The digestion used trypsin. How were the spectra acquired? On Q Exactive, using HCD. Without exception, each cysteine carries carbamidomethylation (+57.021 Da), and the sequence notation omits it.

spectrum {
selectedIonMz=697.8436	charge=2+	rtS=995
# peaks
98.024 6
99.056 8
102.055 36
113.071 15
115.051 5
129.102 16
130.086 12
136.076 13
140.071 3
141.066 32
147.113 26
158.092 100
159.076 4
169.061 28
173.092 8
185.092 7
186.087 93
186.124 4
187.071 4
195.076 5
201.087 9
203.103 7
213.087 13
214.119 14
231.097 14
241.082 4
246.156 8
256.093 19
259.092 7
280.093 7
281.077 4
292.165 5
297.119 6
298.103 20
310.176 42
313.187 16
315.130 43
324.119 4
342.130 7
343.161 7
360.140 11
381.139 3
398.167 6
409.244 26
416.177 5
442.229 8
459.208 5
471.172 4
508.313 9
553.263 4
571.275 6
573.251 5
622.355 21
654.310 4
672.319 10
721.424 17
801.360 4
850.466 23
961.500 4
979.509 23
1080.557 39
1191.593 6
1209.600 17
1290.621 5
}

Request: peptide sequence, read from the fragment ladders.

Precursor at m/z 697.8436 and 2+, hence neutral mass 1393.673 Da.

y ladder, starting at 19.018 for water plus a proton, read from the C-terminus:
y1 147.113: +128.095 = K
y2 310.176: +163.063 = Y
y3 409.244: +99.068 = V
y4 508.313: +99.069 = V
y5 622.355: +114.042 = N
y6 721.424: +99.069 = V
y7 850.466: +129.042 = E
y8 979.509: +129.043 = E
y9 1080.557: +101.048 = T
y10 1209.600: +129.043 = E
From the final y ion to the whole peptide (MH+): 185.08 = possibly A + N, or G + Q (order not shown)

b series, N-terminal residue first, counted from a proton (1.007):
b2 186.087: +185.080 = possibly A + N, or G + Q (order not shown)
b3 315.130: +129.043 = E
b4 416.177: +101.047 = T

That gives [185.080]ETEEVNVVYK; these steps do not settle the rest.

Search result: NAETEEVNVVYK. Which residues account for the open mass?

Gap 185.080 -> NA (185.080)
Peptide mass: 1393.673 Da (calculated).

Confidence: near certain
Interpreted peaks: 102.055: immonium E, 129.102: y1-18, 130.086: y1-17, 136.076: immonium Y, 147.113: y1, 158.092: a2, 169.061: b2-17, 173.092: int AE-28, 186.087: b2, 186.124: int VN-28, 201.087: int AE, 203.103: int ET-28, 213.087: int ET-18, 214.119: int VN, 231.097: int ET, 241.082: int EE-18, 259.092: int EE, 292.165: y2-18, 297.119: b3-18, 298.103: b3-17, 310.176: y2, 313.187: int VNV, 315.130: b3, 342.130: int ETE-18, 343.161: int EVN, 360.140: int ETE, 398.167: b4-18, 409.244: y3, 416.177: b4, 442.229: int EVNV, 459.208: int TEEV, 508.313: y4, 622.355: y5, 721.424: y6, 850.466: y7, 961.500: y8-18, 979.509: y8, 1080.557: y9, 1191.593: y10-18, 1209.600: y10